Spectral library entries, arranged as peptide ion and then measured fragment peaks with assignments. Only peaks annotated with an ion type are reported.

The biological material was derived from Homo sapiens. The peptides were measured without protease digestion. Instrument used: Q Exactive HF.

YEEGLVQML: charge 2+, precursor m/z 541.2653
84.04	246	immonium E-H2O
86.10	999	immonium L/I
101.07	283	immonium Q
102.06	62	immonium E
104.05	828	immonium M
132.10	483	y1
136.08	330	immonium Y
187.07	59	internal EG
213.16	44	internal LV
228.13	83	internal VQ
263.14	199	y2
265.12	98	a2
293.11	154	b2
300.15	74	internal EGL
316.11	53	internal EEG
373.19	74	y3-H2O
422.16	45	b3
429.20	38	internal EEGL
479.18	48	b4
564.27	92	a5
592.26	90	b5
Probability: 0.99